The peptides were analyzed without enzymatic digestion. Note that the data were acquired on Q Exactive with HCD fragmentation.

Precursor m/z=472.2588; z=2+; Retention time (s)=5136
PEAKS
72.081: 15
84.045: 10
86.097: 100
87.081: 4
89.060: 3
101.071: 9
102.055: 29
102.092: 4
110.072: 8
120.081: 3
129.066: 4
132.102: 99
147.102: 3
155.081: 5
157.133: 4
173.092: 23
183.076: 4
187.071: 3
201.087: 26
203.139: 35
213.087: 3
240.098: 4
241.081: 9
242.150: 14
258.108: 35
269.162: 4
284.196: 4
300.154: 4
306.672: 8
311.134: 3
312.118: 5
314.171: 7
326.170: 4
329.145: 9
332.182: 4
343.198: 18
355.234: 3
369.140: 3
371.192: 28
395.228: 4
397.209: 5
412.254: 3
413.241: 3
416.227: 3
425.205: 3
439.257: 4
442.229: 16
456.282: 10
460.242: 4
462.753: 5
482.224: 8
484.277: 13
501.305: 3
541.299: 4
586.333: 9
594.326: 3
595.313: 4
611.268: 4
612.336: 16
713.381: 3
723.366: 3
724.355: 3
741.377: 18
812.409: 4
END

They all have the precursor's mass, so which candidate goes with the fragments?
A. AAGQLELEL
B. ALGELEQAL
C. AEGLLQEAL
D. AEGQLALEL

Best fit: C
How many b and y ions match? 2 for A, 8 for B, 11 for C and 4 for D.

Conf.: 98%
Identified fragments: {"imm(E-H2O)": 84.05, "imm(L/I)": 86.10, "imm(Q)": 101.07, "imm(E)": 102.06, "y1": 132.10, "a2": 173.09, "b2-H2O": 183.08, "int(EG)": 187.07, "b2": 201.09, "y2": 203.14, "b3-H2O": 240.10, "int(LQ)": 242.15, "b3": 258.11, "int(GLL)": 284.20, "int(EGL)": 300.15, "int(QEA-H2O)": 311.13, "y3-H2O": 314.17, "int(QEA)": 329.15, "y3": 332.18, "a4": 343.20, "int(LLQ)": 355.23, "b4": 371.19, "int(GLLQ)": 412.25, "int(EGLL)": 413.24, "y4-H2O": 442.23, "a5": 456.28, "y4": 460.24, "b5": 484.28, "b6-H2O": 594.33, "b6-NH3": 595.31, "b6": 612.34, "a7": 713.38, "b7-H2O": 723.37, "b7-NH3": 724.36, "b7": 741.38, "b8": 812.41}